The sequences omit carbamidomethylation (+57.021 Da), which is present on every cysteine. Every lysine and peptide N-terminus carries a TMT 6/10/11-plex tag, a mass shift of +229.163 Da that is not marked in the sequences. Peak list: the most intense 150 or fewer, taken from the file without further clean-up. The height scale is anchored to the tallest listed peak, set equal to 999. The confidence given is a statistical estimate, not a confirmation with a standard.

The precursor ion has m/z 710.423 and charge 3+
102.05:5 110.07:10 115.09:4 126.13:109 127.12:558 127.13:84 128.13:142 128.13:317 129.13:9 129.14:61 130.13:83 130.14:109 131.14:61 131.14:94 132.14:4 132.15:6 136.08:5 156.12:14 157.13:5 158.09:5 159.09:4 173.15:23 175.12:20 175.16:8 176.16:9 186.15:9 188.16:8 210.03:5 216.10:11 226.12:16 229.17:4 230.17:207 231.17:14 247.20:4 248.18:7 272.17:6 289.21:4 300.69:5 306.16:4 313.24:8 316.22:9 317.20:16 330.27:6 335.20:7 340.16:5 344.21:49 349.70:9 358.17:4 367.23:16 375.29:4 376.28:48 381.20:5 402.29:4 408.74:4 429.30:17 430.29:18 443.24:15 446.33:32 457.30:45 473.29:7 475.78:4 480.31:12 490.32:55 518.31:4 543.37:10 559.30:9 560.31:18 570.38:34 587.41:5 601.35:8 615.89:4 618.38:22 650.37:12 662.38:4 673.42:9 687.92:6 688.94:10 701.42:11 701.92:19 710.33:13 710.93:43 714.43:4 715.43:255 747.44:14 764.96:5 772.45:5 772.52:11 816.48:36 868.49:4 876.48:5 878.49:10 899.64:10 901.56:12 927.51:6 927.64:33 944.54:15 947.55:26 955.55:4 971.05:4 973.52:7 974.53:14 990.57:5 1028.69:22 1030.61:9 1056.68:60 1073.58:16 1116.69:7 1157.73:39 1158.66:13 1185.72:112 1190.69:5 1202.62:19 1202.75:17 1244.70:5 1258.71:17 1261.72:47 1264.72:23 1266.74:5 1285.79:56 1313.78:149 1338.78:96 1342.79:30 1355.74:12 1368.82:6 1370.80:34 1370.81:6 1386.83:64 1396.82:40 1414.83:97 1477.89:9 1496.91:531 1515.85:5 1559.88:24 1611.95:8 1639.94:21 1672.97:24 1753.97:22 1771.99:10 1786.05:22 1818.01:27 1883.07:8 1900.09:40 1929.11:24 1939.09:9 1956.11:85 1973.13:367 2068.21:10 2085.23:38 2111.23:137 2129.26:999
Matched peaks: 102.05 [Imm-E], 126.13 [tag reporter], 127.12 [tag reporter], 127.13 [tag reporter], 128.13 [tag reporter], 128.13 [tag reporter], 129.13 [tag reporter], 129.14 [tag reporter], 130.13 [tag reporter], 130.14 [tag reporter], 131.14 [tag reporter], 131.14 [tag reporter], 132.14 [tag reporter isotope], 132.15 [tag reporter isotope], 230.17 [tag ion], 231.17 [tag ion isotope], 316.22 [a1+], 340.16 [PQN internal], 344.21 [b1+], 349.70 [y4-NH3++], 376.28 [y1+], 408.74 [y5++], 429.30 [a2+], 457.30 [b2+], 473.29 [y2-NH3+], 490.32 [y2+], 570.38 [b3+], 601.35 [y3-NH3+], 618.38 [y3+], 715.43 [y4+], 747.44 [b9-H2O++], 816.48 [y5+], 868.49 [b11-H2O++], 899.64 [a4+], 927.51 [y6-NH3+], 927.64 [b4+], 944.54 [y6+], 1028.69 [a5+], 1056.68 [b5+], 1073.58 [y7+], 1157.73 [a6+], 1185.72 [b6+], 1202.62 [y8+], 1285.79 [a7+], 1313.78 [b7+], 1386.83 [a8+], 1396.82 [b8-H2O+], 1414.83 [b8+], 1559.88 [y9+], 1611.95 [a10+], 1639.94 [b10+], 1672.97 [y10+], 1753.97 [b11+], 1786.05 [y11+], 2129.26 [precursor+]
Peptide: NLLKEEQTPQNK - confident
Cleavages seen: 11 of 11
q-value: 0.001
Protein's organism: Homo sapiens
Precursor neutral mass: 2128.247 Da
Cleavage: one end was not made by the enzyme
Order not fixed by the main ion series: none

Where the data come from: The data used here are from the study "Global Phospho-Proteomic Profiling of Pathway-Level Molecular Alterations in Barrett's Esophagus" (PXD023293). The sample originates from Homo sapiens. Conditions of this sample: material: esophageal biopsy; multiplexed: Barrett's esophagus, paired adjacent normal and non-Barrett's control biopsies. The protease here was trypsin. The experiment used Q Exactive HF-X as its mass spectrometer. Note that fragments of known charge are reported as if singly charged.